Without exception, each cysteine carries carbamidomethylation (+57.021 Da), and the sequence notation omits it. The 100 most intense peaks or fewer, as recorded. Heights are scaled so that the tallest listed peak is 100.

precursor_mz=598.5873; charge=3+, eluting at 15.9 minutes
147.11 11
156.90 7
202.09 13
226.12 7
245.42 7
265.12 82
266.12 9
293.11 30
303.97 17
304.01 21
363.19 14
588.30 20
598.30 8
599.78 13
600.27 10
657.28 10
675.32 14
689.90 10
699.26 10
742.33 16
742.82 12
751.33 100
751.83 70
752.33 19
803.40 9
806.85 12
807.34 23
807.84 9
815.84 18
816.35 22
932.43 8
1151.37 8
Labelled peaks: [(147.11, "y1 +K"), (363.19, "y3 +SE"), (588.30, "y5 +PQ"), (675.32, "y6 +S"), (803.40, "y7 +Q"), (932.43, "y8 +E"), (657.28, "y11^2 +DHE"), (751.33, "y13^2 +ST"), (815.84, "y14^2 +E"), (293.11, "b2 +YE"), (742.33, "y13-H2O^2"), (806.85, "y14-H2O^2"), (807.34, "y14-NH3^2"), (265.12, "a2"), (226.12, "int(PQ)"), (266.12, "a2 13C"), (751.83, "y13^2 13C"), (752.33, "y13^2 13C2"), (807.84, "y14-NH3^2 13C"), (816.35, "y14^2 13C")]
Top hit: YESTDHEEQSPQSEK (99%)
PTMs: none | Formula: C73H108N20O33 | Mass error: +0.7 ppm | Share of listed intensity explained: 79% | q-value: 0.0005 | From protein: Ubiquitin carboxyl-terminal hydrolase 8 (USP8, Q0IIM6) | Residues: 424-438 | Taxon: Bos taurus | Precursor neutral mass: 1792.740 Da | Order not shown by the fragments: S3-T4, D5-E7, P11-Q12, S13-E14

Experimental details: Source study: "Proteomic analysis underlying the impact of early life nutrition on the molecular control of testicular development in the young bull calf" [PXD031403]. Organism(s): Bos taurus. Experimental condition: material: testes parenchyma. Proteolysis was carried out with trypsin. The fragmentation method was HCD, and the measurements were made on Q Exactive.